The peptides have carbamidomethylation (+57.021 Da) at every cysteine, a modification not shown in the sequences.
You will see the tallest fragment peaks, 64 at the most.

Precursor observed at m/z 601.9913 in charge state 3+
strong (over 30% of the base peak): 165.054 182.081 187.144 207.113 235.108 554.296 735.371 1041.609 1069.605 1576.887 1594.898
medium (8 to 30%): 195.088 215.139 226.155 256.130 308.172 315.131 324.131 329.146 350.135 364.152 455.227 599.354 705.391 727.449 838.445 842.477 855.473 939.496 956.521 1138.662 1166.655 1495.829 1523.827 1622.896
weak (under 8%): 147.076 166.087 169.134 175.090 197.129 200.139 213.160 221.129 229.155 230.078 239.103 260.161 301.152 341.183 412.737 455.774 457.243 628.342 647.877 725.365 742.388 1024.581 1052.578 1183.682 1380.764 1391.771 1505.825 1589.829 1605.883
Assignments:
| m/z | ion |
|---|---|
| 182.081 | y1 |
| 187.144 | a2 |
| 197.129 | b2-H2O |
| 215.139 | b2 |
| 230.078 | int. DGG |
| 301.152 | int. KDG |
| 329.146 | int. DGGV |
| 341.183 | int. PKD |
| 412.737 | b7-H2O++ |
| 455.227 | int. PKDGG |
| 554.296 | int. PKDGGV |
| 599.354 | b5 |
| 647.877 | b11++ |
| 705.391 | b12++ |
| 727.449 | b6 |
| 735.371 | y7 |
| 842.477 | b7 |
| 939.496 | b8-NH3 |
| 956.521 | b8 |
| 1041.609 | a9 |
| 1052.578 | b9-NH3 |
| 1069.605 | b9 |
| 1138.662 | a10 |
| 1166.655 | b10 |
| 1391.771 | b12-H2O |
| 1495.829 | a14 |
| 1505.825 | b14-H2O |
| 1523.827 | b14 |
| 1589.829 | y14 |
| 1594.898 | a15 |
| 1605.883 | b15-NH3 |
| 1622.896 | b15 |
Call: TLIRDKDNLPKDGGVY (almost certain, 99%)
PTMs: none
Calculated mass: 1802.9527 Da
Matched intensity: 63%
Bonds covered: 11 of 15
Source protein: Lipid droplet localized protein (ldp-1, Q9GZE9)
Organism: Caenorhabditis elegans
Order not fixed by the main ion series: T1-L2, I3-D5

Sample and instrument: The origin of the sample is Caenorhabditis elegans. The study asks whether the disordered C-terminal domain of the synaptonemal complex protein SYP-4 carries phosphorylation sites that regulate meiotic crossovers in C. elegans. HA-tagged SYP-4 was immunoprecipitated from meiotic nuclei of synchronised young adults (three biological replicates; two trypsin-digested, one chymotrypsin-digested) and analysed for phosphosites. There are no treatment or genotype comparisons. Sample details: strain: syp-4::ha(ie29); gfp::cosa-1(meIs8); genotype: HA-tagged SYP-4, GFP-tagged COSA-1; material: meiotic nuclei from germline; time: young adult (48 hours after L1); medium: peptone-enriched nematode growth medium with E. coli OP50; treatment: bait: anti-HA antibody (SYP-4::HA); extract: anti-HA immunoprecipitation, in-gel digestion. Protein digestion was performed with chymotrypsin.